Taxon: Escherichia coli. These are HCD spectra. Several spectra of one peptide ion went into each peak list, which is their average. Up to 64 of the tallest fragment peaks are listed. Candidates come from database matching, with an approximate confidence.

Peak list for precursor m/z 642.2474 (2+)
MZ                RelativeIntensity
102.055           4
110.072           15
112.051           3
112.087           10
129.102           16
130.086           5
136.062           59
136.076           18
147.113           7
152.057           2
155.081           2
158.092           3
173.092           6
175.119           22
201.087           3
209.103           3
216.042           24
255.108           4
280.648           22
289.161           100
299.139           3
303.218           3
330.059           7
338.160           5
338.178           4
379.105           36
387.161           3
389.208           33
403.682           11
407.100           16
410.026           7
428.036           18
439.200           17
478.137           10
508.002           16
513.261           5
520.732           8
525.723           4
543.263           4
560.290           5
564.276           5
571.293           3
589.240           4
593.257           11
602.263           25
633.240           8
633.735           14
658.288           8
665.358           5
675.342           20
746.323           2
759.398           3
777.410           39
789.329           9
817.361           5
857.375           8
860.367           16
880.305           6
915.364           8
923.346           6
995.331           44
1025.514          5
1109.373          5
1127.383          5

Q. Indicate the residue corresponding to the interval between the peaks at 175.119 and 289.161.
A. The residue matching the gap of 114.042 is asparagine (N), residue mass 114.043.

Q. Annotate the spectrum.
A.
immonium R-17: 112.087
immonium Y: 136.076
y1-17: 158.092
y1: 175.119
a1: 216.042
y4^2: 280.648
y2: 289.161
y5^2: 338.160
a2: 379.105
y3-17: 387.161
y6^2: 403.682
b2: 407.100
y7^2: 439.200
b3: 478.137
y8^2: 520.732
y4-17: 543.263
y4: 560.290
parent-98^2: 593.257
parent-18^2: 633.240
parent-17^2: 633.735
y5-17: 658.288
y6-17: 789.329
y7-17: 860.367
b6: 880.305
b7: 995.331
b8: 1109.373

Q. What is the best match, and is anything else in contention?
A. Y(ph)YAMDRDNR
Certainty: 0.98

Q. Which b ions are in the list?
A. b2, b3, b6, b7 and b8.